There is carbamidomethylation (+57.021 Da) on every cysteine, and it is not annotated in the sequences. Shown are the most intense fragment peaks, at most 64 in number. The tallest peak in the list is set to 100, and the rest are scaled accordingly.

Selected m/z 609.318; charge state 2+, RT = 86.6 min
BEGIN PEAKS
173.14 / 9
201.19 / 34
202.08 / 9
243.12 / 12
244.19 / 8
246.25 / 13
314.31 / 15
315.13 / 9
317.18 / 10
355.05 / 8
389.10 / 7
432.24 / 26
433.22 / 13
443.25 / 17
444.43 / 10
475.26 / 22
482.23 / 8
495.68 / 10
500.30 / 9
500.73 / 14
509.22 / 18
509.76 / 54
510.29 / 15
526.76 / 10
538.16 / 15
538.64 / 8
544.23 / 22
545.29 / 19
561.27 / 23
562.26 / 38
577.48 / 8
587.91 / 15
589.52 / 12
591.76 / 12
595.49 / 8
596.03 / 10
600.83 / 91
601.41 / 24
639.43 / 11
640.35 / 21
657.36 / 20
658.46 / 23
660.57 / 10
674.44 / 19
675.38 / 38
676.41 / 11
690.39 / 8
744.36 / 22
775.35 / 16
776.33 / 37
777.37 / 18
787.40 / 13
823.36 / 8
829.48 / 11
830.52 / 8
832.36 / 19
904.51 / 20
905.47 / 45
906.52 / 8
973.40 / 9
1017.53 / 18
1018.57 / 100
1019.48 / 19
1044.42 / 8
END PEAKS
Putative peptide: TVIETLEDAAR, 99%
Mods: none; Elemental formula: C51H88N14O20; Bonds covered: 8 of 10; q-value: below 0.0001; From protein: ABC transporter domain-containing protein (AB1Y20_022863, A0AB34JEY9); Species: Prymnesium parvum; Measured neutral mass: 1216.621 Da
Assigned peaks:
BEGIN PEAKS
173.14 / 9 a2
201.19 / 34 b2
202.08 / 9 ?
243.12 / 12 ?
244.19 / 8 ?
246.25 / 13 y2
314.31 / 15 b3
315.13 / 9 ?
317.18 / 10 y3
355.05 / 8 ?
389.10 / 7 ?
432.24 / 26 y4
433.22 / 13 ?
443.25 / 17 b4
444.43 / 10 ?
475.26 / 22 ?
482.23 / 8 ?
495.68 / 10 ?
500.30 / 9 ?
500.73 / 14 ?
509.22 / 18 ?
509.76 / 54 y9++
510.29 / 15 ?
526.76 / 10 ?
538.16 / 15 ?
538.64 / 8 ?
544.23 / 22 b5 or y5-NH3
545.29 / 19 ?
561.27 / 23 y5
562.26 / 38 ?
577.48 / 8 ?
587.91 / 15 ?
589.52 / 12 ?
591.76 / 12 ?
595.49 / 8 ?
596.03 / 10 ?
600.83 / 91 ?
601.41 / 24 ?
639.43 / 11 b6-H2O
640.35 / 21 ?
657.36 / 20 b6
658.46 / 23 ?
660.57 / 10 ?
674.44 / 19 y6
675.38 / 38 ?
676.41 / 11 ?
690.39 / 8 ?
744.36 / 22 ?
775.35 / 16 y7
776.33 / 37 ?
777.37 / 18 ?
787.40 / 13 ?
823.36 / 8 ?
829.48 / 11 ?
830.52 / 8 ?
832.36 / 19 ?
904.51 / 20 y8
905.47 / 45 ?
906.52 / 8 ?
973.40 / 9 ?
1017.53 / 18 y9
1018.57 / 100 ?
1019.48 / 19 ?
1044.42 / 8 ?
END PEAKS

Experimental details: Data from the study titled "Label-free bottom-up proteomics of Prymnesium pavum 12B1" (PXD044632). The sample was prepared from Prymnesium parvum. The sample: strain: 12B1; material: lyophilized cell pellet; extract: tryptic peptides (urea/SDS lysate). The protein sample was treated with trypsin for digestion. Mass spectrometer: Orbitrap Fusion. Fragmentation method: CID. Low-resolution MS/MS; allow 0.5 m/z on fragment masses.